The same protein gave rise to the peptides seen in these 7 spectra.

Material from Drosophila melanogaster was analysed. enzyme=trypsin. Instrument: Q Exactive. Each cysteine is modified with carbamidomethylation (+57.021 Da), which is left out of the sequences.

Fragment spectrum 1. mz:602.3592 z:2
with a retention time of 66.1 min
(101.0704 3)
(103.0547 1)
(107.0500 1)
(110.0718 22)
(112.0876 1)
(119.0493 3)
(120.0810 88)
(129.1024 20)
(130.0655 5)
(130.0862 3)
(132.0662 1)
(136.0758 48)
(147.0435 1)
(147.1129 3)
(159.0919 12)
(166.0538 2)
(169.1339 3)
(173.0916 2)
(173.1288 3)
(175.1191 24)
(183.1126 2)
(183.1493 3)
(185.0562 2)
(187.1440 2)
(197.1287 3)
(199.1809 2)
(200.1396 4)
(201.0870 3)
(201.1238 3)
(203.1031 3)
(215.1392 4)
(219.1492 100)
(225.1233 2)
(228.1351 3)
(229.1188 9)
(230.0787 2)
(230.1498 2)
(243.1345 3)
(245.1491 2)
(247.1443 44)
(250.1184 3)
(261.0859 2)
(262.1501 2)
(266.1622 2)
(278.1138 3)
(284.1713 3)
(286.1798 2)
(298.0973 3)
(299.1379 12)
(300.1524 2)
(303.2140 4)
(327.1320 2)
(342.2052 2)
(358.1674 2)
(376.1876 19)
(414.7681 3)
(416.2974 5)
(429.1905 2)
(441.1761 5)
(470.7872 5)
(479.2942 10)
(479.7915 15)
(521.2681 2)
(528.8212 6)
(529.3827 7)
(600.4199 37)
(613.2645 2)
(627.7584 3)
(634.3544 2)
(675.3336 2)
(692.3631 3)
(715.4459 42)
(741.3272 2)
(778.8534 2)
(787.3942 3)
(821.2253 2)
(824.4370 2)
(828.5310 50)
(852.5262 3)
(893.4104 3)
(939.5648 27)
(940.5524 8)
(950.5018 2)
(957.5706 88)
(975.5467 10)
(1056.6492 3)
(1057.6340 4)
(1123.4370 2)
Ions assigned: 175.1191 (y1 +R) | 303.2140 (y2 +K) | 416.2974 (y3 +I) | 529.3827 (y4 +L) | 600.4199 (y5 +A) | 715.4459 (y6 +D) | 828.5310 (y7 +L) | 414.7681 (y7 2+) | 957.5706 (y8 +E) | 479.2942 (y8 2+) | 1056.6492 (y9 +V) | 528.8212 (y9 2+) | 247.1443 (b2 +FV) | 376.1876 (b3 +E) | 675.3336 (b6 +LDA) | 939.5648 (y8-H2O) | 940.5524 (y8-NH3) | 219.1492 (a2) | 201.1238 (int VE-CO) | 215.1392 (int EL-CO) | 225.1233 (int EL-H2O) | 229.1188 (int VE) | 243.1345 (int EL) | 342.2052 (int VEL) | 112.0876 (immonium R-NH3) | 120.0810 (immonium F)
Possible identities:
  FVELDALIKR 0.99

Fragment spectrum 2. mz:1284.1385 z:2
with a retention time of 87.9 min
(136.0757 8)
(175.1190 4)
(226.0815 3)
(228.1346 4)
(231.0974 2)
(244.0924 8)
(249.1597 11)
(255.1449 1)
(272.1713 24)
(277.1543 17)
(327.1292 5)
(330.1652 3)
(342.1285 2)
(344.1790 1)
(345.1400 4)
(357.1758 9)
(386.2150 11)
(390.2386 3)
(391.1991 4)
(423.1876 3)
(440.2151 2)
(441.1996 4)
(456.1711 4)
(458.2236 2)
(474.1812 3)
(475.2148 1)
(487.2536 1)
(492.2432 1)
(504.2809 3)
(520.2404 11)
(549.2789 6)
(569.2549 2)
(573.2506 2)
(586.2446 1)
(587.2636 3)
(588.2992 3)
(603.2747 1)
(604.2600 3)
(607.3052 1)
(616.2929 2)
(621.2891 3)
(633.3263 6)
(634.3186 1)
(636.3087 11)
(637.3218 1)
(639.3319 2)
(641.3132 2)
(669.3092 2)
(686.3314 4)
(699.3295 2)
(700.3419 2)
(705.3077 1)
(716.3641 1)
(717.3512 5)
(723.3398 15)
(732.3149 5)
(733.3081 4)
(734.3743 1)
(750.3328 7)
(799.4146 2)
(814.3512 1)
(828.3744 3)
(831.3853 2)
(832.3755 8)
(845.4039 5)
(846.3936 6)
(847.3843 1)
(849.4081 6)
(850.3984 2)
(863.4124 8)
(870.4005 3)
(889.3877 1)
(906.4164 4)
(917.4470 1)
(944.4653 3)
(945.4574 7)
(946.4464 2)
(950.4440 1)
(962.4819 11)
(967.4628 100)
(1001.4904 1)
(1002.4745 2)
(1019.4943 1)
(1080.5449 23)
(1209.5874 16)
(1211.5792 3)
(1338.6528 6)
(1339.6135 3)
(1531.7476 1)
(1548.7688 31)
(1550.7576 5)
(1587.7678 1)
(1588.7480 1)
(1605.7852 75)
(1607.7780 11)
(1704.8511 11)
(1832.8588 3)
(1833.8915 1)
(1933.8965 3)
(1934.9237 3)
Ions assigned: 175.1190 (y1 +R) | 272.1713 (y2 +P) | 386.2150 (y3 +N) | 549.2789 (y4 +Y) | 636.3087 (y5 +S) | 723.3398 (y6 +S) | 870.4005 (y7 +F) | 967.4628 (y8 +P) | 1080.5449 (y9 +L) | 1209.5874 (y10 +E) | 1548.7688 (y13 +PLE) | 1605.7852 (y14 +G) | 1704.8511 (y15 +V) | 1833.8915 (y16 +E) | 917.4470 (y16 2+) | 277.1543 (b2 +IY) | 390.2386 (b3 +L) | 504.2809 (b4 +N) | 633.3263 (b5 +E) | 734.3743 (b6 +T) | 863.4124 (b7 +E) | 962.4819 (b8 +V) | 1019.4943 (b9 +G) | 255.1449 (y2-NH3) | 950.4440 (y8-NH3) | 1531.7476 (y13-NH3) | 1587.7678 (y14-H2O) | 1588.7480 (y14-NH3) | 487.2536 (b4-NH3) | 616.2929 (b5-NH3) | 716.3641 (b6-H2O) | 717.3512 (b6-NH3) | 845.4039 (b7-H2O) | 846.3936 (b7-NH3) | 944.4653 (b8-H2O) | 945.4574 (b8-NH3) | 1001.4904 (b9-H2O) | 1002.4745 (b9-NH3) | 249.1597 (a2) | 226.0815 (int NE-H2O) | 228.1346 (int LN) | 231.0974 (int ET) | 244.0924 (int NE) | 327.1292 (int NET-H2O) | 330.1652 (int TEV) | 345.1400 (int NET) | 357.1758 (int LNE) | 391.1991 (int YLN) | 458.2236 (int LNET) | 474.1812 (int NETE) | 520.2404 (int YLNE) | 136.0757 (immonium Y)
Possible identities:
  IYLNETEVGPLEELPFSSYNPR 0.99

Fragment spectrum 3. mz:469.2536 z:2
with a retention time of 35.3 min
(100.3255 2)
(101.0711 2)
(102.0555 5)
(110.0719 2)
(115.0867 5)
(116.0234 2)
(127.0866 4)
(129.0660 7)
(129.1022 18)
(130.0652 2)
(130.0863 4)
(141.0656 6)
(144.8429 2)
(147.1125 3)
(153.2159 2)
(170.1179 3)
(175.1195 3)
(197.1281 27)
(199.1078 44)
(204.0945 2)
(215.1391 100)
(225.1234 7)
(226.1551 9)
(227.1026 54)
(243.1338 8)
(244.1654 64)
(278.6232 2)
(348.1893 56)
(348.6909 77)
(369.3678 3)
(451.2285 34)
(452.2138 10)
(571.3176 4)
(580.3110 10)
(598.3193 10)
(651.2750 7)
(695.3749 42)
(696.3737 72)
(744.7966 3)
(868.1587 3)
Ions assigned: 147.1125 (y1 +K) | 244.1654 (y2 +P) | 598.3193 (y5 +EPQ) | 695.3749 (y6 +P) | 348.1893 (y6 2+) | 243.1338 (b2 +EL) | 129.1022 (y1-H2O) | 130.0863 (y1-NH3) | 226.1551 (y2-H2O) | 580.3110 (y5-H2O) | 225.1234 (b2-H2O) | 102.0555 (a1) | 215.1391 (a2) | 199.1078 (int PE-CO) | 227.1026 (int PE) | 452.2138 (int PEPQ) | 101.0711 (immonium Q)
Possible identities:
  ELPEPQPK 0.95

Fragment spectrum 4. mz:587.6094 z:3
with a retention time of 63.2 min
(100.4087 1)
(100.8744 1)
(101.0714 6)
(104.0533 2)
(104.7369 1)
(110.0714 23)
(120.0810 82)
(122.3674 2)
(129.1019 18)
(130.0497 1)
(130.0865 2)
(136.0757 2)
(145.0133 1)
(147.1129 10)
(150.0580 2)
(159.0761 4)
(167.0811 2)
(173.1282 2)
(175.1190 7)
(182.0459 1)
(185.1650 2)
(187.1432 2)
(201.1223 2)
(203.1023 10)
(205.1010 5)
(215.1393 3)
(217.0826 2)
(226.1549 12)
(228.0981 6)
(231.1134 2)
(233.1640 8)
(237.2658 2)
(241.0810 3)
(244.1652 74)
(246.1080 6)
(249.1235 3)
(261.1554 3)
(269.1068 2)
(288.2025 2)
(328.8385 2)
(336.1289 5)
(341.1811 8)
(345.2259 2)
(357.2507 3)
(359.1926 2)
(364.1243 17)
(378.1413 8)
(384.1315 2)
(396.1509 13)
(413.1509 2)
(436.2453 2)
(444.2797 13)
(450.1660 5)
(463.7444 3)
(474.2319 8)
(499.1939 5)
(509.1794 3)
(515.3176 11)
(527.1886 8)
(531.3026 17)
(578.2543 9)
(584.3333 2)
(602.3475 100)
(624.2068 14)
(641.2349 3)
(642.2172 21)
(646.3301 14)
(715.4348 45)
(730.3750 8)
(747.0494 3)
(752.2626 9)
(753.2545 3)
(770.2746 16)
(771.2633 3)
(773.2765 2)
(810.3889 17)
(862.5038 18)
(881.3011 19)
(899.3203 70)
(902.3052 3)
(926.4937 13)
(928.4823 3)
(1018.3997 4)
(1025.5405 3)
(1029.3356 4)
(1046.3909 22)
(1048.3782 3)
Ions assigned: 147.1129 (y1 +K) | 244.1652 (y2 +P) | 357.2507 (y3 +L) | 444.2797 (y4 +S) | 515.3176 (y5 +A) | 602.3475 (y6 +S) | 715.4348 (y7 +I) | 862.5038 (y8 +F) | 396.1509 (b3 +EEH) | 527.1886 (b4 +M) | 642.2172 (b5 +D) | 770.2746 (b6 +Q) | 899.3203 (b7 +E) | 450.1660 (b7 2+) | 1046.3909 (b8 +F) | 129.1019 (y1-H2O) | 130.0865 (y1-NH3) | 226.1549 (y2-H2O) | 584.3333 (y6-H2O) | 241.0810 (b2-H2O) | 378.1413 (b3-H2O) | 509.1794 (b4-H2O) | 624.2068 (b5-H2O) | 752.2626 (b6-H2O) | 753.2545 (b6-NH3) | 881.3011 (b7-H2O) | 499.1939 (a4) | 159.0761 (int SA) | 173.1282 (int IS-CO) | 201.1223 (int IS) | 228.0981 (int SAS-H2O) | 246.1080 (int SAS) | 269.1068 (int HM) | 359.1926 (int ISAS) | 384.1315 (int HMD) | 101.0714 (immonium Q) | 104.0533 (immonium M) | 110.0714 (immonium H) | 120.0810 (immonium F)
Possible identities:
  EEHMDQEFISASLPK 0.99

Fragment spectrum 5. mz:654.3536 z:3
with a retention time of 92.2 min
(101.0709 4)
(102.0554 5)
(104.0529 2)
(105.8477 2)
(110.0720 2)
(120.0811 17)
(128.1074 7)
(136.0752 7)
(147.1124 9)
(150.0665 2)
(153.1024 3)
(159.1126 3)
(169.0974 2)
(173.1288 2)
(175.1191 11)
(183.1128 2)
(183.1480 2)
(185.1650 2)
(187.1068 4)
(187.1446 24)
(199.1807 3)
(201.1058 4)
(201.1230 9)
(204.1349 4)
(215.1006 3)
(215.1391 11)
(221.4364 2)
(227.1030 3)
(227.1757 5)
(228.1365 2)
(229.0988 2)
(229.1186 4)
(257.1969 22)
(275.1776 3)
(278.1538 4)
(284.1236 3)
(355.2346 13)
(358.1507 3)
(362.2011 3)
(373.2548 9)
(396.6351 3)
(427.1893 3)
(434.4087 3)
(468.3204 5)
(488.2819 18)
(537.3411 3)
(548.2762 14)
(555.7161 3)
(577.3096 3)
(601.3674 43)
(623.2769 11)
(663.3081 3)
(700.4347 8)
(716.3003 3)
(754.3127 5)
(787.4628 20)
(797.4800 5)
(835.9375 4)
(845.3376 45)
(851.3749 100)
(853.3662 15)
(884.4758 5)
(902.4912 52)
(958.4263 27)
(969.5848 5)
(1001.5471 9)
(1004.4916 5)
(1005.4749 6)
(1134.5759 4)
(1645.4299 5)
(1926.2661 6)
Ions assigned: 147.1124 (y1 +K) | 362.2011 (y3 +TN) | 623.2769 (y5 +TC) | 754.3127 (y6 +M) | 851.3749 (y7 +P) | 227.1757 (b2 +IL) | 355.2346 (b3 +Q) | 468.3204 (b4 +L) | 797.4800 (b7 +LTD) | 199.1807 (a2) | 101.0709 (immonium Q) | 104.0529 (immonium M)
Possible identities:
  ILQLLTDLSIPMTCTNK 0.99

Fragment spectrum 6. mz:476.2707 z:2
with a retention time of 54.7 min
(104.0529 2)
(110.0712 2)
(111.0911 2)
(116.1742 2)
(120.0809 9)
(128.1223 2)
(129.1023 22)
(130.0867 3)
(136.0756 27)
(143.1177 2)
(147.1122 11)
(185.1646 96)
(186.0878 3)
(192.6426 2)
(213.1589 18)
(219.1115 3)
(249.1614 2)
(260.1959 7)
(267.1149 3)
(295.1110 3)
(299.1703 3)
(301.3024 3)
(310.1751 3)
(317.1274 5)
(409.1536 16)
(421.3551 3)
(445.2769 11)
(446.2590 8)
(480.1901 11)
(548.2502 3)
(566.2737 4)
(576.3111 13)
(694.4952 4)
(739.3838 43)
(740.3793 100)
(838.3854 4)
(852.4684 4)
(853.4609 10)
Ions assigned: 147.1122 (y1 +K) | 260.1959 (y2 +L) | 445.2769 (y4 +NA) | 576.3111 (y5 +M) | 739.3838 (y6 +Y) | 852.4684 (y7 +I) | 213.1589 (b2 +VI) | 129.1023 (y1-H2O) | 130.0867 (y1-NH3) | 185.1646 (a2) | 186.0878 (int NA) | 267.1149 (int YM-CO) | 295.1110 (int YM) | 299.1703 (int NAL) | 317.1274 (int MNA) | 409.1536 (int YMN) | 480.1901 (int YMNA) | 104.0529 (immonium M) | 136.0756 (immonium Y)
Possible identities:
  VIYMNALK 0.99

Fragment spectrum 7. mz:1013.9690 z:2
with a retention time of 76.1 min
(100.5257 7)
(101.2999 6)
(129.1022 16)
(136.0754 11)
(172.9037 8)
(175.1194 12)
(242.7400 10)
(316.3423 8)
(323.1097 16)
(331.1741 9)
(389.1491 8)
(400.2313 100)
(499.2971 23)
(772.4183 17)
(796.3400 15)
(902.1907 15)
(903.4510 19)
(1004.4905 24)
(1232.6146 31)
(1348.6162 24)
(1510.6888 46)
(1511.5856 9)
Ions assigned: 175.1194 (y1 +R) | 400.2313 (y3 +PQ) | 499.2971 (y4 +V) | 772.4183 (y6 +CI) | 903.4510 (y7 +M) | 1004.4905 (y8 +T) | 1232.6146 (y10 +DL) | 1510.6888 (y12 +YD) | 389.1491 (int CDL) | 136.0754 (immonium Y)
Possible identities:
  KCDLYDDLTMCIVPQR 0.99

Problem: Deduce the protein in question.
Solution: MIP05510p (CG12973, Q9VP43).